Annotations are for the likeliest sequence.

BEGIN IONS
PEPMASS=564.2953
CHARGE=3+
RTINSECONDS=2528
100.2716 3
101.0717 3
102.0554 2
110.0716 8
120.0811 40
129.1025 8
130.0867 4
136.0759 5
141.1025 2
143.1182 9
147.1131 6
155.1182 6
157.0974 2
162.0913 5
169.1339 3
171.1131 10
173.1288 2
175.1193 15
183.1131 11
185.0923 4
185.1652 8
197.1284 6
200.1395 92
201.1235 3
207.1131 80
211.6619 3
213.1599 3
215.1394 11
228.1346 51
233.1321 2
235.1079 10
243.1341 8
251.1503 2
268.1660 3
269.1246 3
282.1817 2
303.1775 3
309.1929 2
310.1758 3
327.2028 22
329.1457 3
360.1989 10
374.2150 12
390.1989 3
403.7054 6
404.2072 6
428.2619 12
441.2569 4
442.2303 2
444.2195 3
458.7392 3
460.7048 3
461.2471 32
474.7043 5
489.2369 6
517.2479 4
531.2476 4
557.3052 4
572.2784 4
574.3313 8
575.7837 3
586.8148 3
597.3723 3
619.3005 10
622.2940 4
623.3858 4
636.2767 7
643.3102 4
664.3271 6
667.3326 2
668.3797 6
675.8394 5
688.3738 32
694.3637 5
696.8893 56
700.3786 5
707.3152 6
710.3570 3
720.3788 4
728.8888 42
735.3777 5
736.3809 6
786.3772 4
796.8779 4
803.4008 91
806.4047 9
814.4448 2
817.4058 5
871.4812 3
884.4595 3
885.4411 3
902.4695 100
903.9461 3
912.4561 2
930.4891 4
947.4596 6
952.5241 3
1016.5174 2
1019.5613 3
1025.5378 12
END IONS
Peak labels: 175.1193 y1, 303.1775 y2, 374.2150 y3, 489.2369 y4, 636.2767 y5, 707.3152 y6, 1016.5174 y9, 586.8148 y10^2+, 700.3786 y12^2+, 728.8888 y13^2+, 235.1079 b2, 871.4812 b8, 572.2784 y5-CH4SO, 952.5241 y9-CH4SO, 668.3797 y12-CH4SO^2+, 696.8893 y13-CH4SO^2+, 720.3788 y13-NH3^2+, 207.1131 a2, 441.2569 int GNLR, 643.3102 int PVLAM(ox)D, 101.0717 imm Q, 120.0811 imm F
Best match: SFGNLRPVLAM(ox)DAQR
Posterior probability: 99%
Other candidates: none
Calculated monoisotopic mass: 1689.8621 Da
Precursor mass error: +1.2 ppm
Explained intensity: 29%
Neutral mass: 1689.864 Da
Residues the ladder does not order: S1-F2, N4-L5, P7-V8

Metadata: Sample from Mus musculus. Sample conditions: strain: T. gondii ME49 expressing GFP and luciferase; material: bone marrow-derived dendritic cells; treatment: Toxoplasma gondii infection; time: 2 h post-infection. The protease here was trypsin. The spectra come from Q Exactive HF, and fragmentation was by HCD.